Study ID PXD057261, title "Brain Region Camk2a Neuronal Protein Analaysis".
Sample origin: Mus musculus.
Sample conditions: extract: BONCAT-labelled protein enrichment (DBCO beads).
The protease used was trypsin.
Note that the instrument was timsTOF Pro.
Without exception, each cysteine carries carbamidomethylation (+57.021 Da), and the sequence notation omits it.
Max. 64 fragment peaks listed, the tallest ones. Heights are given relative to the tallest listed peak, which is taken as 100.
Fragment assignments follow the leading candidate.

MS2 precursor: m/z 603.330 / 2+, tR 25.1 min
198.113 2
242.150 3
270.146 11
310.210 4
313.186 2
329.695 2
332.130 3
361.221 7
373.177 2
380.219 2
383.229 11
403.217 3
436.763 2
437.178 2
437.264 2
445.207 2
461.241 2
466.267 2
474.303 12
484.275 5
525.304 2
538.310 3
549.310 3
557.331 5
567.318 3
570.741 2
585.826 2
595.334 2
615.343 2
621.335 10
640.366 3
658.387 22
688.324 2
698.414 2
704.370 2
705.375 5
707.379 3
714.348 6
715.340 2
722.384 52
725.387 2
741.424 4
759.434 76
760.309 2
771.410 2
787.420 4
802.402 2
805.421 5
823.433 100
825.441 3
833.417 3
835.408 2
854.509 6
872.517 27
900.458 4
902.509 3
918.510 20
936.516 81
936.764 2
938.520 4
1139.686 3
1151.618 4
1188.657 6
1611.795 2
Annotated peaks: 361.221 is y3 +VSR, 474.303 is y4 +L, 621.335 is y5 +M(ox), 722.384 is y6 +T, 823.433 is y7 +T, 936.516 is y8 +L, 525.304 is y9^2+ +I, 270.146 is b3 +(fo)-GAI, 383.229 is b4 +L, 484.275 is b5 +T, 658.387 is y6-CH4SO, 704.370 is y6-H2O, 759.434 is y7-CH4SO, 805.421 is y7-H2O, 403.217 is y7-H2O^2+, 872.517 is y8-CH4SO, 918.510 is y8-H2O, 466.267 is b5-H2O, 567.318 is b6-H2O, 714.348 is b7-H2O, 242.150 is a3, 461.241 is int TM(ox)LV
Proposed peptide: (fo)-GAILTTM(ox)LVSR
Confidence: 0.80
Alternative assignments: another sequence or form 0.20
Neutral mass: 1204.645 Da